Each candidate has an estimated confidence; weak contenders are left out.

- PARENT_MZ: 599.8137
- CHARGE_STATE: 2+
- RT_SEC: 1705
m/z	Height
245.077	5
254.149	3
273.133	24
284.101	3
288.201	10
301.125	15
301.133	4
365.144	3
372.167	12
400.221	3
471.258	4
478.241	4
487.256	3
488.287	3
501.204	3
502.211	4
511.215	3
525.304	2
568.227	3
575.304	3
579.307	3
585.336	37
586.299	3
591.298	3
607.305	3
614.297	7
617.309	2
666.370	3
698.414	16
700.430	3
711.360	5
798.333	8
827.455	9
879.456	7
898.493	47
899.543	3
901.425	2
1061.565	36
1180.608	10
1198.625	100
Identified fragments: y2 +LR 288.20 | y4 +AE 488.29 | y5 +P 585.34 | y6 +L 698.41 | y7 +E 827.46 | y8 +A 898.49 | y9 +Y 1061.57 | b2 +HY 301.13 | b3 +A 372.17 | b4 +E 501.20 | b5 +L 614.30 | b6 +P 711.36 | y3-NH3 400.22 | y4-NH3 471.26 | a2 273.13 | a5 586.30 | p-NH3++ 591.30 | p 1198.63
Top hit: HYAELPAELR (prob. 99%)
PTMs: none
Chemical formula: C54H83N15O16
Theoretical neutral mass: 1197.6142 Da
Error: -1.1 ppm
Bond coverage: 7 of 9
From protein: Penicillin acylase (CCNA_01077, A0A0H3C741)
Taxon: Caulobacter vibrioides

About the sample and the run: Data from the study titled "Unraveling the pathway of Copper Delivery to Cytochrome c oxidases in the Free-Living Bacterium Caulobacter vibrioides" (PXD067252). Taxonomy: Caulobacter vibrioides NA1000. Sample details: strain: NA1000; material: whole cells. Cleavage enzyme: trypsin. MS used: timsTOF Pro.